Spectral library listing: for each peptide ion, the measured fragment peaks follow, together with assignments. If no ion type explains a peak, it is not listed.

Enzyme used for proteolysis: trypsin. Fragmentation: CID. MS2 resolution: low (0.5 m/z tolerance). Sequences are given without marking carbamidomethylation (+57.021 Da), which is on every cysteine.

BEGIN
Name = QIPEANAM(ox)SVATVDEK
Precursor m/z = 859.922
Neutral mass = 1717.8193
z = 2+
276.21; 141 = y2
391.34; 290 = y3
490.29; 152 = y4
591.35; 386 = y5
626.47; 100 = y12²⁺
662.36; 689 = y6
663.43; 112 = y6 13C
707.39; 692 = b7-NH3
761.54; 52 = y7
848.50; 155 = y8
995.43; 319 = y9
996.57; 124 = y9 13C
1057.47; 97 = b10
1066.53; 327 = y10
1067.62; 91 = y10 13C
1110.59; 63 = b11-H2O
1180.63; 357 = y11
1181.61; 178 = y11 13C
1251.64; 309 = y12
1252.63; 187 = y12 13C
1311.53; 63 = b13-NH3
1328.79; 52 = b13
1329.73; 51 = b13 13C
1425.71; 177 = b14-H2O
1477.73; 999 = y14
1478.79; 625 = y14 13C
END
Est. probability: 0.99

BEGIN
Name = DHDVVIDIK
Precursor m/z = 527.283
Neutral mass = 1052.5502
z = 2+
235.10; 35 = b2-H2O
242.21; 83 = y2-H2O
253.14; 313 = b2
260.23; 730 = y2
350.16; 129 = b3-H2O
351.17; 30 = b3-H2O 13C
368.18; 227 = b3
369.14; 30 = b3 13C
375.26; 70 = y3
439.23; 73 = a4
548.16; 72 = b5-H2O
566.24; 239 = b5
567.25; 53 = b5 13C
587.36; 231 = y5
588.34; 42 = y5 13C
661.24; 53 = b6-H2O
668.48; 46 = y6-H2O
679.32; 307 = b6
680.38; 62 = b6 13C
686.43; 255 = y6
687.47; 65 = y6 13C
776.34; 330 = b7-H2O
777.43; 102 = b7-H2O 13C
794.32; 999 = b7
795.32; 276 = b7 13C
801.47; 586 = y7
802.49; 171 = y7 13C
889.42; 41 = b8-H2O
907.48; 97 = b8
908.48; 45 = b8 13C
END
Est. probability: 0.99

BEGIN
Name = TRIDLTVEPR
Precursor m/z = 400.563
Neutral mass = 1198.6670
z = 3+
175.16; 95 = y1
201.14; 90 = y3²⁺
250.76; 231 = y4²⁺
255.22; 31 = y2-NH3
258.24; 39 = b2
272.25; 999 = y2
455.91; 190 = b8-H2O²⁺
464.95; 169 = b8²⁺
486.28; 210 = b4
487.45; 42 = b4 13C
500.31; 679 = y4
501.25; 99 = y4 13C
599.36; 355 = b5
600.34; 75 = b5 13C
682.40; 163 = b6-H2O
700.48; 227 = b6
701.54; 54 = b6 13C
799.46; 30 = b7
END
Est. probability: 0.99

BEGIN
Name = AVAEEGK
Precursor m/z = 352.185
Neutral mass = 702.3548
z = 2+
143.13; 165 = a2
171.07; 185 = b2
204.17; 10 = y2
444.29; 24 = y4-H2O
462.25; 50 = y4
533.25; 999 = y5
534.24; 121 = y5 13C
632.35; 10 = y6
END
Est. probability: 0.99